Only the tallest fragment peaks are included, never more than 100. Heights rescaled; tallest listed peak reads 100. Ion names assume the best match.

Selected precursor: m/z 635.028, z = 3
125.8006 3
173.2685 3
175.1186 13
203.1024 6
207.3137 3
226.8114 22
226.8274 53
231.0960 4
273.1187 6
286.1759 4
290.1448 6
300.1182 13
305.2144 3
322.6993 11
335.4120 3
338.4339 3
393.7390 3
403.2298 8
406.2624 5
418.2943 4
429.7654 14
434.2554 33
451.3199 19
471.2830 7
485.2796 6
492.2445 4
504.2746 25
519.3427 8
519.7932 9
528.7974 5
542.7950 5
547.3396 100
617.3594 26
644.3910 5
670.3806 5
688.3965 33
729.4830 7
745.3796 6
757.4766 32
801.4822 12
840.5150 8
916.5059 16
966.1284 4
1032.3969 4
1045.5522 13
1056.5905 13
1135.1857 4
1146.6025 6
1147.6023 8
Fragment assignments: 175.12 [y1 +R] | 290.14 [y2 +D] | 403.23 [y3 +I] | 504.27 [y4 +T] | 617.36 [y5 +L] | 688.40 [y6 +A] | 801.48 [y7 +L] | 916.51 [y8 +S(+27.99)] | 1045.55 [y9 +E] | 1146.60 [y10 +T] | 434.26 [b1 +(+304.21)-E] | 547.34 [b2 +L] | 644.39 [b3 +P] | 757.48 [b4 +L] | 273.12 [y2-NH3] | 670.38 [y6-H2O] | 840.52 [b5-H2O] | 406.26 [a1] | 519.34 [a2] | 729.48 [a4] | 203.10 [internal TE-CO] | 231.10 [internal TE] | 286.18 [internal ALT] | 305.21 [whole tag] | 1147.60 [y10 iso1]
Hits:
1) (+304.21)-ELPLTES(+27.99)LALTIDR	90%
Modified residues: a TMTpro tag on the N-terminus and formylation on S7
Formula: C78[13C]7H144N18[15N]2O28
Bonds covered: 13 of 13
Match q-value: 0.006
Residues whose order the peaks leave open: none

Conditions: The proteins were cleaved with trypsin. Instrument: Orbitrap Fusion Lumos.